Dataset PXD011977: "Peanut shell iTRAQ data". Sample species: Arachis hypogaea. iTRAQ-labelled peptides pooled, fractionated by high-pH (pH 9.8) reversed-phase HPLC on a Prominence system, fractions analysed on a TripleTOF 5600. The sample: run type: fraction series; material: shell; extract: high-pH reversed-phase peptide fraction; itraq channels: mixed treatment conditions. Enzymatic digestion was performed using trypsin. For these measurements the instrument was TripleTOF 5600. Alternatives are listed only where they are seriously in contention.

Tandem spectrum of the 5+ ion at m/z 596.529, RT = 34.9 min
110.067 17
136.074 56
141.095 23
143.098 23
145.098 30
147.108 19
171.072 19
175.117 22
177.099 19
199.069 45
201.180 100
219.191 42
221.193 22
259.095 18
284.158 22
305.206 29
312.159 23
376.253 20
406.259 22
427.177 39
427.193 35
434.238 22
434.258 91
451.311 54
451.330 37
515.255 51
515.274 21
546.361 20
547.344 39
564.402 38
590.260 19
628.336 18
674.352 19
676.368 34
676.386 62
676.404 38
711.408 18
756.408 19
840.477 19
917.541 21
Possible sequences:
1. (+304.21)-ELELAGFQYLGGPEDGDK(+304.21)K(+304.21) (90%)
PTMs: an iTRAQ 8-plex tag on the N-terminus, an iTRAQ 8-plex tag on K18 and an iTRAQ 8-plex tag on K19 | Elemental formula: C113[13C]21H212N31[15N]3O41 | Monoisotopic mass: 2977.6165 Da | Matched intensity: 26% | Precursor neutral mass: 2977.609 Da | Stretches of unproven order: L4-G6, F7-K18
Identified fragments: 136.074 = imm Y | 406.259 = a1 | 434.258 = b1 | 451.330 = y1 | 547.344 = b2 | 676.386 = b3 | 917.541 = b6